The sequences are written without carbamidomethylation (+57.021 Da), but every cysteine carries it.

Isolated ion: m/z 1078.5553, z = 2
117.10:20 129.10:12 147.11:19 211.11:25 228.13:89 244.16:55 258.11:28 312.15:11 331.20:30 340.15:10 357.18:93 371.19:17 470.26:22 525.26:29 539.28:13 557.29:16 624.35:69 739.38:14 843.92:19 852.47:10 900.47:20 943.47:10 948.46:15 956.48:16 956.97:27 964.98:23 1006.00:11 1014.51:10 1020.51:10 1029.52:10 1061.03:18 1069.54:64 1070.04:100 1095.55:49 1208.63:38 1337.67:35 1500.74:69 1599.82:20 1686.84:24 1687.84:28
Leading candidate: VQELSVYEINELDRHSPK
Probability correct: 99%
Lower-ranked matches: none
Modified residues: none; Precursor mass error: +2.4 ppm; Residues whose order the peaks leave open: V1-Q2, N10-E11, R14-H15
Fragment assignments:
129.10 y1-H2O
147.11 y1
211.11 b2-NH3
228.13 b2
244.16 y2
258.11 internal QE
331.20 y3
340.15 b3-NH3
357.18 b3
371.19 internal QEL
470.26 b4
539.28 b5-H2O
557.29 b5
624.35 y5
739.38 y6
843.92 y14++
852.47 y7
900.47 y15++
948.46 b8
956.48 y16-NH3++
956.97 b16++
964.98 y16++
1069.54 p-H2O++
1070.04 p-NH3++
1095.55 y9
1208.63 y10
1337.67 y11
1500.74 y12
1599.82 y13
1686.84 y14
1687.84 y14 isotope

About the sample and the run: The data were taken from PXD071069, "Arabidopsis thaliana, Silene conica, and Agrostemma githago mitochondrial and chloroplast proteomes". Experimental condition: organism: Arabidopsis thaliana; strain: Col-0; material: purified chloroplasts from rosette leaves; time: about 9 weeks after sowing; medium: potting mix, short day (10 h light); extract: PreOmics iST lysis, S-trap tryptic digest. Digestion was done with trypsin. MS2 spectra: HCD, acquired on Q Exactive HF.